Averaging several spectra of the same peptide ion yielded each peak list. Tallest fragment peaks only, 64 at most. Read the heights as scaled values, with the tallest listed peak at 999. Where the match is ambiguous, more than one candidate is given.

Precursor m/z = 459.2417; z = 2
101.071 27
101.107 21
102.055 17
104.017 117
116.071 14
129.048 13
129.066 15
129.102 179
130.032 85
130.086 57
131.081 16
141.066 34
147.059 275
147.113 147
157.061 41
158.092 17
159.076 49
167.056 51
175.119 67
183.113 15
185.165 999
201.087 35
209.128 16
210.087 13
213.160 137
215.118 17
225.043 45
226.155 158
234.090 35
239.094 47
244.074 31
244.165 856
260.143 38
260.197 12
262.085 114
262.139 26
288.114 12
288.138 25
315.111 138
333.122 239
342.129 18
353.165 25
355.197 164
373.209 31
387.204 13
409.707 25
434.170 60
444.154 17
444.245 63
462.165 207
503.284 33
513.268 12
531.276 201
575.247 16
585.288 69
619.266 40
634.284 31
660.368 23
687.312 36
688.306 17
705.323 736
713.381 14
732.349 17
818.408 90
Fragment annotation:
  147.113 y1
  244.165 y2
  373.209 y3
  444.245 y4
  531.276 y5
  705.323 y6
  353.165 y6 2+
  818.408 y7
  409.707 y7 2+
  213.160 b2
  387.204 b3
  129.102 y1-H2O
  130.086 y1-NH3
  226.155 y2-H2O
  355.197 y3-H2O
  513.268 y5-H2O
  687.312 y6-H2O
  185.165 a2
  131.081 internal SA-CO
  141.066 internal SA-H2O
  159.076 internal SA
  201.087 internal AE
  234.090 internal C[Propionamide]S-CO
  244.074 internal C[Propionamide]S-H2O
  260.143 internal IC[Propionamide]-CO
  262.085 internal C[Propionamide]S
  288.114 internal SAE
  288.138 internal IC[Propionamide]
  315.111 internal C[Propionamide]SA-H2O
  333.122 internal C[Propionamide]SA
  462.165 internal C[Propionamide]SAE
  101.107 K immonium
  102.055 E immonium
  688.306 y6-H2O iso1
Peptide: VIC[Propionamide]SAEPK
Conf.: 99%
Modifications: propionamide on C3; Elemental formula: C39H68N10O13S; Protein match: Large ribosomal subunit protein bL36A (rpmJ, P0A7Q6); Stretches of unproven order: none

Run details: Taxon: Escherichia coli. Fragmentation used: HCD.